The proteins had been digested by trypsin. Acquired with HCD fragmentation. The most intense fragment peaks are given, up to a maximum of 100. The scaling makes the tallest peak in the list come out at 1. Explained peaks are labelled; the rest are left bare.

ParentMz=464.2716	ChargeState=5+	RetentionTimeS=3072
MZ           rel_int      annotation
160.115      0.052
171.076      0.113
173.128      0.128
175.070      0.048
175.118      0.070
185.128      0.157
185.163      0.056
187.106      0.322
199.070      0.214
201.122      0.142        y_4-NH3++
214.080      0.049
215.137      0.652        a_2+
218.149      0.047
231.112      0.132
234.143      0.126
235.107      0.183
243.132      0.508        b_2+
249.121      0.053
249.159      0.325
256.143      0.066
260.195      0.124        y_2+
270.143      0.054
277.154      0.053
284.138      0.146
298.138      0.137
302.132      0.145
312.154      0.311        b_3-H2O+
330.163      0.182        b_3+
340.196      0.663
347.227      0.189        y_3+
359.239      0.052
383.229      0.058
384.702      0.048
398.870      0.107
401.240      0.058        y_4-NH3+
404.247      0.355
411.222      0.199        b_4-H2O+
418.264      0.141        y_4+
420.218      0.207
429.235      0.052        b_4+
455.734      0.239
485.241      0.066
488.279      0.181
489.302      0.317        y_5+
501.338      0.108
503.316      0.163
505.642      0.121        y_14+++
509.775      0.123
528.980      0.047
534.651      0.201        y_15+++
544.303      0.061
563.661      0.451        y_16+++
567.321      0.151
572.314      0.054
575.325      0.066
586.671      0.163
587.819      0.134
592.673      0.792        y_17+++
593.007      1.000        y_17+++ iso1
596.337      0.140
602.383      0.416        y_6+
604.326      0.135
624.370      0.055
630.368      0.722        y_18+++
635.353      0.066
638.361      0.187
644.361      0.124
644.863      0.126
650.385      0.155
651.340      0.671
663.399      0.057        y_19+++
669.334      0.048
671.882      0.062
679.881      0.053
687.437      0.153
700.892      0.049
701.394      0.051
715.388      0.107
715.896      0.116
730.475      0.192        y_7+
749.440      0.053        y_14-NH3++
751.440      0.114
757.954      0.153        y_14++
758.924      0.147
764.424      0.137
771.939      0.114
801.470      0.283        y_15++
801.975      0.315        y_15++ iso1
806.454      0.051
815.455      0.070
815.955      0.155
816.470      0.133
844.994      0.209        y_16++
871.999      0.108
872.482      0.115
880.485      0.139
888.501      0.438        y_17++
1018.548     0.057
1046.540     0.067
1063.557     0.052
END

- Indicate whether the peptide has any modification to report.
  Yes, namely carbamidomethylation on C14.

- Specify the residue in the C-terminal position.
  Lysine [K].

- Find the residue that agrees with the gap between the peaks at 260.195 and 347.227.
  The gap equals 87.032 and corresponds to serine (S), which has a residue mass of 87.032.

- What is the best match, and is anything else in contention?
  IESVLSSSGKRLGC(cam)IKIAASLK
Confidence in the match: secure
Could also be: none

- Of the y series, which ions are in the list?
  y2, y3, y4, y5, y6, y7, y14, y15, y16, y17, y18 and y19.

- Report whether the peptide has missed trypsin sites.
  3: after K10, R11 and K16.

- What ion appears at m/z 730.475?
  Peak m/z 730.475 -> y_7+: the last 7 residues (KIAASLK), charge 1+.